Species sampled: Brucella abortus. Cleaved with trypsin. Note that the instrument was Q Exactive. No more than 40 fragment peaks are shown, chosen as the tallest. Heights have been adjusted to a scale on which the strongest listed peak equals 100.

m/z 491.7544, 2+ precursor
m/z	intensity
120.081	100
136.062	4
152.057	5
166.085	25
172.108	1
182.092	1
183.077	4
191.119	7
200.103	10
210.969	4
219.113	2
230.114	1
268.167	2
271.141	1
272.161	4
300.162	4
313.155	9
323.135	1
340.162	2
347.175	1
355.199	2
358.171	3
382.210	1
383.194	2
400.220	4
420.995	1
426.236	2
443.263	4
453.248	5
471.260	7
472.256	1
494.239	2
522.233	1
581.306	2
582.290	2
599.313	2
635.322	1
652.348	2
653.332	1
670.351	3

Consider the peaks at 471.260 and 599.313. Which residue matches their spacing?
Peak-to-peak difference 128.053; matches glutamine (Q), residue mass 128.059.

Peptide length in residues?
The peptide has 9 residues.

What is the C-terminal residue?
That is phenylalanine (F).

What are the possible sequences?
AQTGIQAFF
Posterior probability: 99%

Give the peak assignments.
120.08 -> imm. F; 166.09 -> y1; 200.10 -> b2; 313.16 -> y2; 471.26 -> b5; 191.12 -> int. AF-28; 453.25 -> b5-18; 272.16 -> int. TGI; 183.08 -> b2-17; 400.22 -> int. QTGI; 443.26 -> a5; 358.17 -> b4; 670.35 -> b7; 582.29 -> b6-17; 219.11 -> int. AF; 340.16 -> b4-18; 599.31 -> b6; 652.35 -> b7-18; 494.24 -> y4-18; 581.31 -> b6-18; 172.11 -> a2; 182.09 -> b2-18; 230.11 -> int. QT; 653.33 -> b7-17